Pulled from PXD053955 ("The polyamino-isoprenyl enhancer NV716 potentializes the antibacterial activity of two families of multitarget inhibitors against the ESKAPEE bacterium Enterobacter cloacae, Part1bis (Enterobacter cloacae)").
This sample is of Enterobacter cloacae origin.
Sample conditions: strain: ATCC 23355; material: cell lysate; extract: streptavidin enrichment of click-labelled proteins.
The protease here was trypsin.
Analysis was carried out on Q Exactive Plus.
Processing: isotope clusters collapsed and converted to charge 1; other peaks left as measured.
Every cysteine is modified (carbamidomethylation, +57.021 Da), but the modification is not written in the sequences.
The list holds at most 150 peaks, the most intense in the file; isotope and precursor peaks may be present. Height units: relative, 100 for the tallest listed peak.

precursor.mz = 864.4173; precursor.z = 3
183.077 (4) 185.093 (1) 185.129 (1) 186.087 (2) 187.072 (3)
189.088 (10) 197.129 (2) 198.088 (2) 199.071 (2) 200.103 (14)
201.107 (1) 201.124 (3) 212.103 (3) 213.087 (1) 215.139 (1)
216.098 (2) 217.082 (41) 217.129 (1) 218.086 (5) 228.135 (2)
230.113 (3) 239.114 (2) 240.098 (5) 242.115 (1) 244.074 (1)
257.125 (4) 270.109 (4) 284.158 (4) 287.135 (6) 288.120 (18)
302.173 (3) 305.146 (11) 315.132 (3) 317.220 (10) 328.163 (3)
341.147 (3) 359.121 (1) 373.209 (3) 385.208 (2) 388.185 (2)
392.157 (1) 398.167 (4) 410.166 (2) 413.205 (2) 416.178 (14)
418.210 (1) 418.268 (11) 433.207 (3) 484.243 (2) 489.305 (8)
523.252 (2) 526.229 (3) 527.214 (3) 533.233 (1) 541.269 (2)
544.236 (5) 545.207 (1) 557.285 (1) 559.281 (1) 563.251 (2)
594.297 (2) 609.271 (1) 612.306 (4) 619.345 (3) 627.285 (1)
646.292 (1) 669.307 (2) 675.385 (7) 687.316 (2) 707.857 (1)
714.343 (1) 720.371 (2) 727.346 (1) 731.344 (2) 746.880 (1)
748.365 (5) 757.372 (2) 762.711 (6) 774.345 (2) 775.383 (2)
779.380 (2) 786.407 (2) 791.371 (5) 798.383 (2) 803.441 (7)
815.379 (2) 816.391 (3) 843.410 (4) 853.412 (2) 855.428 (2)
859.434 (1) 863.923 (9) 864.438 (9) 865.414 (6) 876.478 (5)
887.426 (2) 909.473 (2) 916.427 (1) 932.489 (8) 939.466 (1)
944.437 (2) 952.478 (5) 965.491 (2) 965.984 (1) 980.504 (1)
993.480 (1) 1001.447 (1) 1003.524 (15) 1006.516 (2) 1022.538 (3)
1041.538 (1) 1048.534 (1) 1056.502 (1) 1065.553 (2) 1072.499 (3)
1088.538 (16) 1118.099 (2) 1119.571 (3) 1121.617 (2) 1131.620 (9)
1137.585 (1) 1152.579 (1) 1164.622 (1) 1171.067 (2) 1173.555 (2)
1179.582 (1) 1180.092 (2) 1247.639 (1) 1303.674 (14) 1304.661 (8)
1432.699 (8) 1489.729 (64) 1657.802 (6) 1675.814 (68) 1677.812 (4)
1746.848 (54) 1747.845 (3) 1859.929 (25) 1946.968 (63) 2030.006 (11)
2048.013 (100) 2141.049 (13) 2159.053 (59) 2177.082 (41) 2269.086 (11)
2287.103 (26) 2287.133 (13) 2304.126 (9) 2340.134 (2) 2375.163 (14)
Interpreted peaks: 317.220: y3 +GLK, 418.268: y4 +T, 489.305: y5 +A, 675.385: y6 +W, 803.441: y7 +Q, 932.489: y8 +E, 1003.524: y9 +A, 1131.620: y10 +K, 1303.674: y12 +GD, 1432.699: y13 +E, 1489.729: y14 +G, 1675.814: y15 +W, 1746.848: y16 +A, 1859.929: y17 +L, 1946.968: y18 +S, 2048.013: y19 +T, 1088.538: y20++ +Q, 2304.126: y21 +Q, 1152.579: y21++, 2375.163: y22 +A, 217.082: b2 +TD, 288.120: b3 +A, 416.178: b4 +Q, 544.236: b5 +Q, 201.124: y4-NH3++, 786.407: y7-NH3, 707.857: y13-H2O++, 1657.802: y15-H2O, 2030.006: y19-H2O, 2159.053: y20-NH3, 2287.103: y21-NH3, 1179.582: y22-NH3++, 199.071: b2-H2O, 270.109: b3-H2O, 398.167: b4-H2O, 526.229: b5-H2O, 527.214: b5-NH3, 189.088: a2, 388.185: a4, 185.129: int. LA, 187.072: int. DA, 200.103: int. AQ, 212.103: int. QT-H2O, 230.113: int. QT, 257.125: int. QQ, 302.173: int. TSL, 315.132: int. DAQ, 328.163: int. AQQ, 359.121: int. GEGD, 373.209: int. TSLA, 201.107: int. AQ isotope, 218.086: b2 isotope, 1180.092: y22-NH3++ isotope, 1747.845: y16 isotope
Match: TDAQQTSLAWGEGDKAEQWATGLK
Match confidence: 99%
Close rivals: none
Mods: none
Chemical formula: C112H171N31O40
Mass error: +0.0 ppm
Bond coverage: 19 of 23
Protein: Porin OmpF (ompF, A0A7H8UKZ6)
Location: 213-236
Neutral mass: 2590.230 Da
Stretches of unproven order: T1-D2, G13-D14, G22-K24